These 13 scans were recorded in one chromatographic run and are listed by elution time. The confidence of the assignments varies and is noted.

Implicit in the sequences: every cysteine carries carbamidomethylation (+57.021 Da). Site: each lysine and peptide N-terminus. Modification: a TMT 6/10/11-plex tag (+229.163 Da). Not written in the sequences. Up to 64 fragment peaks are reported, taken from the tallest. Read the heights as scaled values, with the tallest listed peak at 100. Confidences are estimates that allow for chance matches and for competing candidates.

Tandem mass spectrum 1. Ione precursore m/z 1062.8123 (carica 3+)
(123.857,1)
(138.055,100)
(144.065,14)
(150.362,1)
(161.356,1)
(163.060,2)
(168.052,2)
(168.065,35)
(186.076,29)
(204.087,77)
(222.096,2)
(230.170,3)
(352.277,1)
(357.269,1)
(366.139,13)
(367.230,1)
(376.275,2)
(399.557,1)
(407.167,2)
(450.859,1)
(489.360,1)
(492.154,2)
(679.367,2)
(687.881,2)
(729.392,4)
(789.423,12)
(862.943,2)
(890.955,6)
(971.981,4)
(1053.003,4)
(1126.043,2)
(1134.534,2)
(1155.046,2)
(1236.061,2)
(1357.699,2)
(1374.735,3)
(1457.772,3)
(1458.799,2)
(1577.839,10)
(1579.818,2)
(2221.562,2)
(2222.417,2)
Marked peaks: -
Peptide matches: unidentified

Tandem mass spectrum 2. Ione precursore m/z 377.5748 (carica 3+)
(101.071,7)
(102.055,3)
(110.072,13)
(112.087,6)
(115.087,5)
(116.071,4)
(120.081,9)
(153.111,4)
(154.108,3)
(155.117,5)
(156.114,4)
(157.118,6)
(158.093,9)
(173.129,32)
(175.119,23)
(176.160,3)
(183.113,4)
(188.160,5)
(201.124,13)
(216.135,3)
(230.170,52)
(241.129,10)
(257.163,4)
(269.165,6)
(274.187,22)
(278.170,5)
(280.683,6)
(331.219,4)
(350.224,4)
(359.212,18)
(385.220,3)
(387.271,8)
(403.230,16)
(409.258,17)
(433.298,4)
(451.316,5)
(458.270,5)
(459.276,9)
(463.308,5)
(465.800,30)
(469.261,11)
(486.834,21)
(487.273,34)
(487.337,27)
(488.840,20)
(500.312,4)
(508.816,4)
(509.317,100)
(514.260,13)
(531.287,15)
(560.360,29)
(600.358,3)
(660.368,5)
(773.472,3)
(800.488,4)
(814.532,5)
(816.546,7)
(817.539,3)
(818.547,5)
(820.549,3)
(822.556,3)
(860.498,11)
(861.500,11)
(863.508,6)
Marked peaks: -
Peptide matches: no confident match

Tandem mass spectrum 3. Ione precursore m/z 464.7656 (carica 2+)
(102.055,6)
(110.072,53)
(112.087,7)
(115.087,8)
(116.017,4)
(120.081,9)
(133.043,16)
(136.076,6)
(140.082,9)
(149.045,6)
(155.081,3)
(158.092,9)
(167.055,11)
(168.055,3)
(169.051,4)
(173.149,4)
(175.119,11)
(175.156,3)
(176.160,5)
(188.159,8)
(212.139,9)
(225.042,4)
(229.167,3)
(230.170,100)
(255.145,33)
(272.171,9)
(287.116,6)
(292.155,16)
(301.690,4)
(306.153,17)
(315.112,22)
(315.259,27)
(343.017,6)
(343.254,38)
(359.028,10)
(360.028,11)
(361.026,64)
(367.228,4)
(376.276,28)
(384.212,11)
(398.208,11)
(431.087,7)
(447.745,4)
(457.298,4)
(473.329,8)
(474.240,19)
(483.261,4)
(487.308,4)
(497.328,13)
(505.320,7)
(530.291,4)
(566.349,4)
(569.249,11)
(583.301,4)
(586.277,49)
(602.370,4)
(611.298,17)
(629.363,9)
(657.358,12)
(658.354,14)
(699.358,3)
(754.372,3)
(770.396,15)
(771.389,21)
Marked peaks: -
Peptide matches: unassigned

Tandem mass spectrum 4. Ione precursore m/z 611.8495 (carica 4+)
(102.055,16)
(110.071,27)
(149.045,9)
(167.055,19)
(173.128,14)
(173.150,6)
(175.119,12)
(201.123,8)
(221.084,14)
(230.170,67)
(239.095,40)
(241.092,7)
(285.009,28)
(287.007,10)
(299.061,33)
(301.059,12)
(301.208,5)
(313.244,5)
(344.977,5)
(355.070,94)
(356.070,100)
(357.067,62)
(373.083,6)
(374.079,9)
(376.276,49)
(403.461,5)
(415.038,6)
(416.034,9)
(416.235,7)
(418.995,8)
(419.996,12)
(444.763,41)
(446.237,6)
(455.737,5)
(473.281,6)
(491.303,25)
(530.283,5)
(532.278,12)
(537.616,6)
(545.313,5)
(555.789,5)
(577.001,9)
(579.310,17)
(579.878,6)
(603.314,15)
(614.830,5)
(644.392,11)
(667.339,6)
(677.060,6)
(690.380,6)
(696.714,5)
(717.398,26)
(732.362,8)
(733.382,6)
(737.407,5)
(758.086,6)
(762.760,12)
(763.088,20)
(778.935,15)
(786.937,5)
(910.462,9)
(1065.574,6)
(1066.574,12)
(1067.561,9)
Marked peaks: y1 +K (376.276), y2 +D (491.303), y4 +PE (717.398), y8^2 (644.392), y11^2 +GPD (778.935), y13^3 +KD (677.060), b1 +A (301.208), b2 +D (416.235), b4^2 +KD (444.763), b5^2 +G (473.281), b7^2 +PD (579.310), b8^2 +A (614.830), b14^3 (690.380), y3-NH3 (603.314), imm. E (102.055), cleaved tag (230.170)
Peptide matches:
1. ADKDGPDAAAKPEDK, strong

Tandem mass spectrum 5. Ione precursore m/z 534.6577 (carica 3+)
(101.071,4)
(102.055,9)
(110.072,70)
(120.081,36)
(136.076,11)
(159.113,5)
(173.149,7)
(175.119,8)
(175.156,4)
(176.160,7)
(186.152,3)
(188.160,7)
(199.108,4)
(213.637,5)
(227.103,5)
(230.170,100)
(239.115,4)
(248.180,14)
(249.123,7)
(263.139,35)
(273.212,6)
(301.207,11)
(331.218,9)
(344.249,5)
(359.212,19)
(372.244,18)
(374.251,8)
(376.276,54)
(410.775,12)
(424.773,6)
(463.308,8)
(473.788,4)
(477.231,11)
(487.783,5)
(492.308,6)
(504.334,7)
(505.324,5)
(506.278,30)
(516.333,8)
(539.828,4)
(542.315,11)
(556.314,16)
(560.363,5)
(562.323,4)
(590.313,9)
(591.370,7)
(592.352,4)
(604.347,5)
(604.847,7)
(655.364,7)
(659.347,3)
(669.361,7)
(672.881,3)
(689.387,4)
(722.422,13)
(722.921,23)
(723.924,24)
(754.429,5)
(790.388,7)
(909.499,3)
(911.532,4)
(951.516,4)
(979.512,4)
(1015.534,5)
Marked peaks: y1 +K (376.276), y2 +Q (504.334), y3 +S (591.370), y4 +Y (754.429), y7 +GGF (1015.534), b4^2 (424.773), b7-H2O^2 (604.847), imm. Q (101.071), imm. F (120.081), imm. Y (136.076), cleaved tag (230.170)
Peptide matches:
1. KGGFYSQK, moderate

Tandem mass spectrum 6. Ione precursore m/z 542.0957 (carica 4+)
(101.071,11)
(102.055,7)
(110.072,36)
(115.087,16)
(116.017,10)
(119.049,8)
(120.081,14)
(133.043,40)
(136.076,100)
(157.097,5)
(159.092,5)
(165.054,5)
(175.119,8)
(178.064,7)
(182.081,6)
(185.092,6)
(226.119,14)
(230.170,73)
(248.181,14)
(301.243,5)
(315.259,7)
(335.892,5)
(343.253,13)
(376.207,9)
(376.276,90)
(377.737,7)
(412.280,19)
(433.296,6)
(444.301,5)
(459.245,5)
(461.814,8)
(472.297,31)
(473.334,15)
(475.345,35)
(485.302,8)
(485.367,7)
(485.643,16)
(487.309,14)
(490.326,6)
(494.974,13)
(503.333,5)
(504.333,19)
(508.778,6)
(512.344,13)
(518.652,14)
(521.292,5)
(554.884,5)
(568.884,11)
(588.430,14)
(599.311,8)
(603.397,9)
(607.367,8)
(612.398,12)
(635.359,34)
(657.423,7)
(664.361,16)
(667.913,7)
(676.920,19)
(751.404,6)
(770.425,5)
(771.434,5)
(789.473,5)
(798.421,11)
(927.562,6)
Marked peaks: y1 +K (376.276), y2 +V (475.345), y3 +I (588.430), b3^2 +VKH (412.280), b4^2 +V (461.814), b5^2 +T (512.344), b6^2 +L (568.884), b7^2 +S (612.398), b8^2 +E (676.920), b10^2 +PQ (789.473), b5-H2O^2 (503.333), b7-H2O^2 (603.397), b8-H2O^2 (667.913), a1 (301.243), imm. Q (101.071), imm. E (102.055), imm. H (110.072), cleaved tag (230.170)
Peptide matches:
1. VKHVTLSEPQIVK, very strong

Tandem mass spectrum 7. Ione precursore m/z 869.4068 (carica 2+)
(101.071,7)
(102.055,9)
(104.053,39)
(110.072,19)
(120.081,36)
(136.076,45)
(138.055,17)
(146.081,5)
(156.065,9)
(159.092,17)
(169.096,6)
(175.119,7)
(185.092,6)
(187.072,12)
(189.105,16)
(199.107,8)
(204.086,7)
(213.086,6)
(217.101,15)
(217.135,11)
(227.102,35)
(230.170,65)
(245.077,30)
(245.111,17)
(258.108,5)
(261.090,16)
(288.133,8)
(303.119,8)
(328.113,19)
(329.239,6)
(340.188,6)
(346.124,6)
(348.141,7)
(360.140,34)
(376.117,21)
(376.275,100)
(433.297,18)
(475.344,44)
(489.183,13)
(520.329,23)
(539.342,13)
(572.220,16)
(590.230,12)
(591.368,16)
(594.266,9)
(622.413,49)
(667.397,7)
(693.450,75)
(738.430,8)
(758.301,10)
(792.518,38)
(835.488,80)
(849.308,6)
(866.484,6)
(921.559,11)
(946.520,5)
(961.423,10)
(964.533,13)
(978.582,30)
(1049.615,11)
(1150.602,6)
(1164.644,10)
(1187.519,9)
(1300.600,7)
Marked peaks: -
Peptide matches: none found

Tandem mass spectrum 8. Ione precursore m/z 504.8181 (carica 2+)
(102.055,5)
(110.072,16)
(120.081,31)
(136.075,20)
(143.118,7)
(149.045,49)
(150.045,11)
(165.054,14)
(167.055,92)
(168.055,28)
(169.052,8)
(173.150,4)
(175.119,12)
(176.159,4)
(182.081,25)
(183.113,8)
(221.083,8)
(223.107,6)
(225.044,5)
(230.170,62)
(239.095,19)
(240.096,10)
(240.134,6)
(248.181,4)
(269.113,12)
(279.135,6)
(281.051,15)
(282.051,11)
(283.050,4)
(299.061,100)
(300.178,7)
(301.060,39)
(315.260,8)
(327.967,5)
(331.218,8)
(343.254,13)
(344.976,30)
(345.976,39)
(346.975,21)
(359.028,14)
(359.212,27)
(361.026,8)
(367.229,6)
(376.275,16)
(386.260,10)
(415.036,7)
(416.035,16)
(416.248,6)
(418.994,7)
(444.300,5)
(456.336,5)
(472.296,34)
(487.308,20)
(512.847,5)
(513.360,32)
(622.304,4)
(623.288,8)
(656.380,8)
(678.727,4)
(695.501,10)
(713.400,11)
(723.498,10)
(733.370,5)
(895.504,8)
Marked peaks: -
Peptide matches: no reliable match

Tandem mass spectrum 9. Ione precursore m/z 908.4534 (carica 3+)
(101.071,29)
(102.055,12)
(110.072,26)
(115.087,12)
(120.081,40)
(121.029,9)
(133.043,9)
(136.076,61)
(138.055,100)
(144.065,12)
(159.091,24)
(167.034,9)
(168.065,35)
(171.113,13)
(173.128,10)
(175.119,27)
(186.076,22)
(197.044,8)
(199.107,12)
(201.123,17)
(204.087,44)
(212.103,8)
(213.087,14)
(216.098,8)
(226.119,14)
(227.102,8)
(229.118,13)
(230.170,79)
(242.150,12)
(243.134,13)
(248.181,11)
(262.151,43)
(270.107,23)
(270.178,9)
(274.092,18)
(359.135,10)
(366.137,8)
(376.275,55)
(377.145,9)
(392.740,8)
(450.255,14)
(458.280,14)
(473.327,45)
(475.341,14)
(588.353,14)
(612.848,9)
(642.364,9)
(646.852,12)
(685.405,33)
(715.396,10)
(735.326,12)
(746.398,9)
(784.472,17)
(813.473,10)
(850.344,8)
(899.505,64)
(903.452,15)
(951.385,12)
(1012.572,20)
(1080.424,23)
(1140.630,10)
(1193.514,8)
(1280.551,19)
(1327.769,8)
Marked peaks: -
Peptide matches: unidentified

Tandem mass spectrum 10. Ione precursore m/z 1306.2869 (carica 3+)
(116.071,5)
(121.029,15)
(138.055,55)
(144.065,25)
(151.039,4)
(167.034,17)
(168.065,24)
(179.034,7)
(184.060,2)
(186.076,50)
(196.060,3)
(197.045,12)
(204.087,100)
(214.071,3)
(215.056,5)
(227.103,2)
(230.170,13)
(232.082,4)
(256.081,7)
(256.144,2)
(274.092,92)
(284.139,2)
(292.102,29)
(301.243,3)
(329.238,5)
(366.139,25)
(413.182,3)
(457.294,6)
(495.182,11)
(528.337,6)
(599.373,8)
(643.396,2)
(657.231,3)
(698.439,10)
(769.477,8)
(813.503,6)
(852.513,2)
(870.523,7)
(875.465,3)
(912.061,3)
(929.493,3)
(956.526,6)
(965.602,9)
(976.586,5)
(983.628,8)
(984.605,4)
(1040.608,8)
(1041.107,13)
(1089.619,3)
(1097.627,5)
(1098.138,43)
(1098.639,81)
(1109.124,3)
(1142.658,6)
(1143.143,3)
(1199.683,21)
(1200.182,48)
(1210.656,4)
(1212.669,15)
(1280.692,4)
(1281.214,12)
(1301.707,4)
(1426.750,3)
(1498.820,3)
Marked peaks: -
Peptide matches: no reliable match

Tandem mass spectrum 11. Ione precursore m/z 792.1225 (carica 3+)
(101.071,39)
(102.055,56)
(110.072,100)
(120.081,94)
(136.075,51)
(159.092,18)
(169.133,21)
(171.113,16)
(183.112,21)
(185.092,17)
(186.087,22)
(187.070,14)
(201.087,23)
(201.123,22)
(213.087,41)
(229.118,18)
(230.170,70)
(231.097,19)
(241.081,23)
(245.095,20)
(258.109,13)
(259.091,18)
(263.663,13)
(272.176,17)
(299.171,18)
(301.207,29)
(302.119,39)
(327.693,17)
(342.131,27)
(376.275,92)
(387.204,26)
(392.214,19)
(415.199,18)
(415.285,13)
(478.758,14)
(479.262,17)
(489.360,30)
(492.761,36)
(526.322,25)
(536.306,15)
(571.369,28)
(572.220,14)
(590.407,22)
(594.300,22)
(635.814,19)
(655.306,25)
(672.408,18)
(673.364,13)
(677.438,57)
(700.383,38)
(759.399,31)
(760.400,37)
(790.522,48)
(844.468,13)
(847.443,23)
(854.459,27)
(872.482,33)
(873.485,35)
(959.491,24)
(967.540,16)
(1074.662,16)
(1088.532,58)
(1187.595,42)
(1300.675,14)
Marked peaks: -
Peptide matches: unknown

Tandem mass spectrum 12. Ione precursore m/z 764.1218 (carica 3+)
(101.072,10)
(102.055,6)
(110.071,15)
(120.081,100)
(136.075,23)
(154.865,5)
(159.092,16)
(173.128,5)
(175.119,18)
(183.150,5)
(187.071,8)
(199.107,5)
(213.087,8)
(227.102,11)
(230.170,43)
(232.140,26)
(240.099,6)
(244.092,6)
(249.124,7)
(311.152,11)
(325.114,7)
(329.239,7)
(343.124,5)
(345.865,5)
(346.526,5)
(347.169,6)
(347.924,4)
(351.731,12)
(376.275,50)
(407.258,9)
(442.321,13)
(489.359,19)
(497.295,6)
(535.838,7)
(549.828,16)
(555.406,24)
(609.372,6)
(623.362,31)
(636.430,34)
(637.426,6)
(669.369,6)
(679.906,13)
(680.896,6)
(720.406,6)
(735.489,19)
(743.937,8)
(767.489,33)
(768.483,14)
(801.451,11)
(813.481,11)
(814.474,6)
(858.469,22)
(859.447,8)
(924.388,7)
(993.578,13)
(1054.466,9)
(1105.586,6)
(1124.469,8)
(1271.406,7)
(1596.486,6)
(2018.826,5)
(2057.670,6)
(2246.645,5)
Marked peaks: y1 +K (376.275), y2 +L (489.359), y3 +F (636.430), y4 +V (735.489), b1 +V (329.239), b2 +L (442.321), b3 +L (555.406), b5 +PD (767.489), b7 +PE (993.578), imm. E (102.055), imm. F (120.081), cleaved tag (230.170)
Peptide matches:
1. VLLPDPEFTSNLVFLK, very strong

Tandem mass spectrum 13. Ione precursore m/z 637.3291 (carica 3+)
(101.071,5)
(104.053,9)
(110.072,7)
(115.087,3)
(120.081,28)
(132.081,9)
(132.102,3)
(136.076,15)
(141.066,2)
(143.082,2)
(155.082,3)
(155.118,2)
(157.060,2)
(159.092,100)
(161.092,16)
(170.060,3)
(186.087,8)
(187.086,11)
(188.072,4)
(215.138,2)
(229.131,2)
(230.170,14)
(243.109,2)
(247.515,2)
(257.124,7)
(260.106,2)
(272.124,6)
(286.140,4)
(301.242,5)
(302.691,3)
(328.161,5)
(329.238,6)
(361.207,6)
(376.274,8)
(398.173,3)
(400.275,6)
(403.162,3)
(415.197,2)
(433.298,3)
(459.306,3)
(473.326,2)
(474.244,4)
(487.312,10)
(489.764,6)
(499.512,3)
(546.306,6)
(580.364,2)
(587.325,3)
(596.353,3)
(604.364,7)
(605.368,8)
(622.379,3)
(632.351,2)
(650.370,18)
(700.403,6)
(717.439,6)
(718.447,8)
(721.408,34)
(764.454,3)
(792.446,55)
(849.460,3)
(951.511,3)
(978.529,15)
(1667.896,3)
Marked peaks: y2 +AA (161.092), b1 +V (329.238), b2 +A (400.275), b3 +S (487.312), b4 +Y (650.370), b5 +A (721.408), b6 +A (792.446), b7 +W (978.529), y2-H2O (143.082), a1 (301.242), a4 (622.379), a6 (764.454), int AGG (186.087), int AGGA (257.124), int MAG (260.106), int DGV (272.124), int IDG (286.140), int DGVM (403.162), int WID (415.197), imm. M (104.053), imm. Y (136.076), imm. W (159.092), cleaved tag (230.170)
Peptide matches:
1. VASYAAWIDGVMAGGAAA, strong

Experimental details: Organism of origin: Canis lupus familiaris. Cerebrospinal fluid proteomes of healthy dogs, dogs with idiopathic epilepsy with or without antiepileptic medication, and dogs with seizures due to structural brain abnormalities were compared. Individual samples were TMT-labelled and multiplexed with a pooled internal standard. Conditions of this sample: material: cerebrospinal fluid. Protease: trypsin. MS instrument: Q Exactive Plus.